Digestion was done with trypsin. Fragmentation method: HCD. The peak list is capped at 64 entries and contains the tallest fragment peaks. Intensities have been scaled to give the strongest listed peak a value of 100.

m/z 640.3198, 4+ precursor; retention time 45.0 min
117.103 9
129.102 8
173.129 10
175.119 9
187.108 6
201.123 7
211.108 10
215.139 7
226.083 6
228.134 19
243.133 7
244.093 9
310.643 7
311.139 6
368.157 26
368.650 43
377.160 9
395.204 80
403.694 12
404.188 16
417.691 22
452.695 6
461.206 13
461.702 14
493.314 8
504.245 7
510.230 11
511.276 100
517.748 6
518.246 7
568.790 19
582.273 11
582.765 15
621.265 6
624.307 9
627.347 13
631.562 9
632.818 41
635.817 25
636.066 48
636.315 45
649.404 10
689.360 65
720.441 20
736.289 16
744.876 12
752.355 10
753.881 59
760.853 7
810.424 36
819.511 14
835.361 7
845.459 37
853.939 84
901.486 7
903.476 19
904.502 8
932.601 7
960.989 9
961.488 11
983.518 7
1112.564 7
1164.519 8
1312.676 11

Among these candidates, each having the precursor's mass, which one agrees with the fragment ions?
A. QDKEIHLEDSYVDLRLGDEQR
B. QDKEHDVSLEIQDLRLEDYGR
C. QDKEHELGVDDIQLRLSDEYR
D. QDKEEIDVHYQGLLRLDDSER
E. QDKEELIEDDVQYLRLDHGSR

Choose B, QDKEHDVSLEIQDLRLEDYGR. The b and y ion matches total 2 for A, 15 for B, 3 for C, 3 for D and 2 for E.

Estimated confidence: 0.99
Fragment annotation: 173.13 = int SL-CO, 175.12 = y1, 187.11 = int VS, 201.12 = int SL, 215.14 = int LE-CO, 226.08 = b2-H2O, 243.13 = int LE, 244.09 = b2, 310.64 = b5-H2O^2, 311.14 = b5-NH3^2, 368.16 = b6-H2O^2, 368.65 = b6-NH3^2, 377.16 = b6^2, 395.20 = y3, 417.69 = b7-H2O^2, 461.21 = b8-H2O^2, 461.70 = b8-NH3^2, 510.23 = y4, 511.28 = y8^2, 517.75 = b9-H2O^2, 518.25 = b9-NH3^2, 568.79 = y9^2, 582.27 = b10-H2O^2, 582.77 = b10-NH3^2, 621.27 = b5-NH3, 624.31 = y10-NH3^2, 632.82 = y10^2, 635.82 = p-H2O^4, 636.07 = p-NH3^4, 636.32 = p-NH3^4 isotope, 689.36 = y11^2, 736.29 = b6-NH3, 744.88 = y12-H2O^2, 752.36 = y6, 753.88 = y12^2, 760.85 = b13-NH3^2, 810.42 = y13^2, 835.36 = b7-NH3, 853.94 = y14^2, 903.48 = y15^2, 960.99 = y16^2, 961.49 = y16^2 isotope, 1164.52 = b10-NH3